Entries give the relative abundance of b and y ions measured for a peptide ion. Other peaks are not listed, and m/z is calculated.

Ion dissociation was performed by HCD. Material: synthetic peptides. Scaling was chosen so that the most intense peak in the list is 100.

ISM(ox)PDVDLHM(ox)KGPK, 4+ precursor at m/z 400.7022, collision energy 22
147.1128=9% (y1); 201.1234=16% (b2); 244.1656=13% (y2); 276.1583=7% (y7(3+)); 301.1870=7% (y3); 314.5006=5% (y8(3+))
347.5234=9% (y9(3+)); 348.1588=12% (b3); 357.1918=12% (y6(2+)); 413.7338=38% (y7(2+)); 418.2167=16% (y11(3+)); 445.2115=3% (b4)
467.2285=13% (y12(3+)); 471.2473=79% (y8(2+)); 496.2391=16% (y13(3+)); 520.7815=72% (y9(2+)); 560.2385=26% (b5); 576.3174=6% (y5)
578.2950=10% (y10(2+)); 626.8214=100% (y11(2+)); 713.3763=6% (y6)

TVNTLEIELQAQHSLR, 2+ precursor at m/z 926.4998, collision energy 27
175.1190=22% (y1); 201.1234=14% (b2); 288.2030=9% (y2); 315.1663=17% (b3); 375.2350=32% (y3); 416.2140=34% (b4)
512.2939=42% (y4); 529.2980=14% (b5); 640.3525=38% (y5); 658.3406=20% (b6); 711.3896=51% (y6); 718.8964=12% (y12(2+))
769.4203=15% (y13(2+)); 771.4247=10% (b7); 826.4418=70% (y14(2+)); 839.4440=60% (b15(2+)); 839.4482=60% (y7); 900.4673=12% (b8)
952.5323=39% (y8); 1081.5748=100% (y9); 1194.6589=71% (y10); 1323.7015=94% (y11); 1436.7856=17% (y12); 1537.8333=14% (y13)
1564.7965=9% (b14)

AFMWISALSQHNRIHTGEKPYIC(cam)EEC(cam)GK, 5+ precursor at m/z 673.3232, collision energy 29
147.1128=8% (y1); 204.1343=13% (y2); 219.1128=94% (b2); 350.1533=19% (b3); 364.1649=11% (y3); 391.6440=2% (y6(2+))
493.2075=5% (y4); 536.2326=6% (b4); 569.9203=2% (y14(3+)); 578.2441=14% (y9(2+)); 622.2501=4% (y5); 642.2916=6% (y10(2+))
649.3167=2% (b5); 693.8348=2% (b12(2+)); 697.6631=8% (y17(3+)); 743.3494=13% (y18(3+)); 782.2808=15% (y6); 785.8474=7% (y13(2+))
786.0356=6% (y19(3+)); 815.0462=24% (y20(3+)); 823.4146=2% (b21(3+)); 852.7409=16% (y21(3+)); 876.4200=19% (y22(3+)); 895.3648=7% (y7)
896.9568=4% (b15(2+)); 905.4306=100% (y23(3+)); 943.1253=48% (y24(3+)); 1005.1517=5% (y25(3+)); 1155.4810=17% (y9)

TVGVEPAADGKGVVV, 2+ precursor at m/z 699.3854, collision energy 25
118.0863=3% (y1); 201.1234=36% (b2); 217.1547=20% (y2); 258.1448=30% (b3); 316.2231=1% (y3); 357.2133=31% (b4)
373.2445=1% (y4); 456.7611=23% (y10(2+)); 486.2558=42% (b5); 501.3395=1% (y5); 513.2667=1% (b11(2+)); 521.2824=7% (y11(2+))
541.7775=2% (b12(2+)); 558.3610=7% (y6); 583.3086=1% (b6); 591.3117=9% (b13(2+)); 599.3273=7% (y13(2+)); 640.8459=12% (b14(2+))
648.8615=2% (y14(2+)); 654.3457=2% (b7); 673.3879=6% (y7); 725.3828=3% (b8); 744.4250=6% (y8); 815.4622=3% (y9)
840.4098=2% (b9); 912.5149=100% (y10); 1025.5262=1% (b11); 1041.5575=29% (y11); 1082.5476=1% (b12); 1140.6259=2% (y12)
1181.6161=11% (b13); 1197.6473=20% (y13); 1280.6844=1% (b14)

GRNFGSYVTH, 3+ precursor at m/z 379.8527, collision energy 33
129.0659=1% (y2(2+)); 156.0768=100% (y1); 214.1299=11% (b2); 238.1242=1% (b4(2+)); 257.1244=43% (y2); 260.1317=1% (y4(2+))
266.6350=1% (b5(2+)); 310.1510=1% (b6(2+)); 328.1728=29% (b3); 356.1928=21% (y3); 475.2412=6% (b4); 519.2562=5% (y4)
532.2626=16% (b5); 606.2882=3% (y5); 619.2947=6% (b6); 663.3097=1% (y6)

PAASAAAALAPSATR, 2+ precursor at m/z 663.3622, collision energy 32
169.0972=81% (b2); 175.1190=23% (y1); 240.1343=84% (b3); 327.1663=38% (b4); 398.2034=29% (b5); 469.2405=34% (b6)
531.2885=53% (y5); 540.2776=23% (b7); 602.3256=70% (y6); 611.3148=20% (b8); 715.4097=70% (y7); 724.3988=8% (b9)
786.4468=100% (y8); 857.4839=94% (y9); 928.5211=93% (y10); 999.5582=39% (y11); 1086.5902=48% (y12); 1157.6273=44% (y13)
1228.6644=17% (y14)

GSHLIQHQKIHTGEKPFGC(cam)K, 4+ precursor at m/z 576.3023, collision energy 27
147.1128=30% (y1); 282.1197=42% (b3); 304.6467=35% (y5(2+)); 387.2063=20% (b7(2+)); 395.2037=28% (b4); 451.2356=32% (b8(2+))
512.2501=33% (y9(2+)); 565.6411=50% (b15(3+)); 608.2861=57% (y5); 636.6685=24% (y16(3+)); 637.3215=46% (y11(2+)); 640.3546=15% (b11(2+))
674.3632=100% (y17(3+)); 701.3690=36% (y12(2+)); 719.3655=32% (b19(3+)); 720.0494=40% (y18(3+)); 765.3983=17% (y13(2+)); 783.9104=18% (b14(2+))
833.9277=16% (y14(2+)); 847.9579=18% (b15(2+))